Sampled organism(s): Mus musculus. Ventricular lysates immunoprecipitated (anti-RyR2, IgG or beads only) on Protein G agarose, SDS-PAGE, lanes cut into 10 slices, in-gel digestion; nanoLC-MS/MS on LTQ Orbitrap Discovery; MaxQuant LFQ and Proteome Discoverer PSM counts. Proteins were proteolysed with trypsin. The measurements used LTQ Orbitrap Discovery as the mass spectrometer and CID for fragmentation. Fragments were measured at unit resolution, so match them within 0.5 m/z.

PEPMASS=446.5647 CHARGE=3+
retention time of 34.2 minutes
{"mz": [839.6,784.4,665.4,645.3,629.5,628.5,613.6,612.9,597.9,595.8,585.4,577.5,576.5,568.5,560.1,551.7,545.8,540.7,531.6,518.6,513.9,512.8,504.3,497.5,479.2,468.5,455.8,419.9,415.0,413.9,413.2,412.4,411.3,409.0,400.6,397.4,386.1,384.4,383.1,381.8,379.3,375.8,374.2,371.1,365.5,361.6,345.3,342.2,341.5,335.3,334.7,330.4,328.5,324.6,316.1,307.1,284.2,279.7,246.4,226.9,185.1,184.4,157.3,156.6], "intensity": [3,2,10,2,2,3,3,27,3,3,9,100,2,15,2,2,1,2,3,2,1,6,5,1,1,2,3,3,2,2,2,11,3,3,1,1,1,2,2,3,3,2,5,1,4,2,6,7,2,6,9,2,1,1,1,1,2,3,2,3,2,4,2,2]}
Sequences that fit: {"LAENAH[Carbamidomethyl]NVWAR": "90%"}
Theoretical neutral mass: 1336.6636 Da
Error: +6.4 ppm
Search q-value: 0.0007
Protein match: Ryanodine receptor 2 (Ryr2, E9Q401)
Protein's organism: Mus musculus
Neutral mass: 1336.672 Da
Order not fixed by the main ion series: H6-R11
Fragment ions: y6 at 839.6; y7++ +A at 455.8; y8++ +N at 512.8; y9++ +E at 577.5; y10++ +A at 612.9; y9-H2O++ at 568.5; a6 at 665.4